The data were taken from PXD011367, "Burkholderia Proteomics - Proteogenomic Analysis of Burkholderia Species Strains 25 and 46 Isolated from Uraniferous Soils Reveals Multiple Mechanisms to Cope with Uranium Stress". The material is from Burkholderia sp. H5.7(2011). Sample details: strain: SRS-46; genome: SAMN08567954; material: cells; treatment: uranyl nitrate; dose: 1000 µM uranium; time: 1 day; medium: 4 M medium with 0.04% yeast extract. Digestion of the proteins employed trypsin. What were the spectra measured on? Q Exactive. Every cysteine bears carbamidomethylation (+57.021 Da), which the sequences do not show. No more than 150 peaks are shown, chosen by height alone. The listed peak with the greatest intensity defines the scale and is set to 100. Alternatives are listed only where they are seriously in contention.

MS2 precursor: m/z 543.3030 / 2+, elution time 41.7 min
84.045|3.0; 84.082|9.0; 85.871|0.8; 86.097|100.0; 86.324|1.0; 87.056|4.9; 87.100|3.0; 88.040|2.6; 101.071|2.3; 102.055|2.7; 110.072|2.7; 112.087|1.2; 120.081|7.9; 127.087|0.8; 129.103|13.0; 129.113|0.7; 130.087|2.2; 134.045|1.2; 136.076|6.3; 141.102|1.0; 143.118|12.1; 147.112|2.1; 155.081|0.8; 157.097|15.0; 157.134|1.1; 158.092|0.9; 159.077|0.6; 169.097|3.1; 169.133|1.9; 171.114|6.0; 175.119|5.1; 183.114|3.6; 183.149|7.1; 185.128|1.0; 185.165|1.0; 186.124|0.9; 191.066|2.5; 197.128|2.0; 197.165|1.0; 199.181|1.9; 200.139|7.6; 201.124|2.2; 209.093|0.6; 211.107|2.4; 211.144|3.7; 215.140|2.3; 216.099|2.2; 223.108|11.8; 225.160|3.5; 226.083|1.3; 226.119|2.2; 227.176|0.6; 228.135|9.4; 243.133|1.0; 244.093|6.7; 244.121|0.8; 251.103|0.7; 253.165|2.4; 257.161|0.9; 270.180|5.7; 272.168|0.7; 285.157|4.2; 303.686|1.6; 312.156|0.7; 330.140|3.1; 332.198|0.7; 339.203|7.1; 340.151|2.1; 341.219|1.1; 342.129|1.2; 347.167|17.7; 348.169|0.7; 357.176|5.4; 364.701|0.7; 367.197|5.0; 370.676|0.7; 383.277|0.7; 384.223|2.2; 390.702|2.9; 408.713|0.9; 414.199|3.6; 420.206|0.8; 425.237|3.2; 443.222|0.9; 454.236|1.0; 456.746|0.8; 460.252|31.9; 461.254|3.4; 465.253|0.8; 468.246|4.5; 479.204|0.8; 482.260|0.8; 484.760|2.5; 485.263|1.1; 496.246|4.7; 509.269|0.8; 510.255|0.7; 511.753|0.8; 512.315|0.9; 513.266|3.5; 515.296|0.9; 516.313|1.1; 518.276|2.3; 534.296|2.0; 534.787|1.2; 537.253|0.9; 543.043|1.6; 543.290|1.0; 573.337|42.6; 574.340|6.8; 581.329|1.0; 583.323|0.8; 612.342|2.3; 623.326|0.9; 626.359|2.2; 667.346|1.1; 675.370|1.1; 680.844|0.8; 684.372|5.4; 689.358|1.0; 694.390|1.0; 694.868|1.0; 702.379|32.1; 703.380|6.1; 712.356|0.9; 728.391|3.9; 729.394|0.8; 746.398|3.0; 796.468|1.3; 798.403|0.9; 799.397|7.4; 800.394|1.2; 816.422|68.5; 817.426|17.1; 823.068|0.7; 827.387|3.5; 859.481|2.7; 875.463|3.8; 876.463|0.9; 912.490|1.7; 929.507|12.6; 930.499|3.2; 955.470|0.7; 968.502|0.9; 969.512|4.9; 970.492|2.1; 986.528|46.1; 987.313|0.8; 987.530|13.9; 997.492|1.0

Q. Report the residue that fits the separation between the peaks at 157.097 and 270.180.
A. Here the gap is 113.083, a match for leucine or isoleucine (L/I) with its residue mass of 113.084.

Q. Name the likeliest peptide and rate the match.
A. VGLNELLRGD
Confidence in the match: high, 99%
Next best: nothing close

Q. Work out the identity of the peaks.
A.
mz,ion
84.045,imm. E-H2O
86.097,imm. L/I
87.056,imm. N
87.100,imm. L/I iso1
88.040,imm. D
102.055,imm. E
112.087,imm. R-NH3
129.103,a2
129.113,imm. R
134.045,y1
143.118,internal GL-CO
157.097,b2
171.114,internal GL
191.066,y2
199.181,internal LL-CO
200.139,internal LN-CO
215.140,internal EL-CO
216.099,internal NE-CO
226.083,internal NE-H2O
227.176,internal LL
228.135,internal LN
243.133,internal EL
244.093,internal NE
270.180,b3
285.157,internal GLN
330.140,y3-NH3
347.167,y3
348.169,y3 iso1
357.176,internal LNE
367.197,b4-NH3
383.277,internal LLR
384.223,b4
408.713,y7++
414.199,internal GLNE
443.222,y4-NH3
456.746,y8-NH3++
460.252,y4
461.254,y4 iso1
465.253,y8++
484.760,y9-H2O++
485.263,y9-H2O++ iso1
496.246,b5-NH3
513.266,b5
534.296,precursor-H2O++
534.787,precursor-NH3++
573.337,y5
574.340,y5 iso1
684.372,y6-H2O
702.379,y6
703.380,y6 iso1
799.397,y7-NH3
800.394,y7-NH3 iso1
816.422,y7
817.426,y7 iso1
929.507,y8
986.528,y9
987.530,y9 iso1

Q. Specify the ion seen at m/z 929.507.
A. The signal at m/z 929.507 is annotated y8: the last 8 residues (LNELLRGD), charge 1+.

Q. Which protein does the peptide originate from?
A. 2,3,4,5-tetrahydropyridine-2,6-dicarboxylate N-succinyltransferase (dapD, A0AAW3N7E0, Burkholderia ubonensis), residues 266 to 275; the same sequence is also encoded elsewhere (other genes: 1).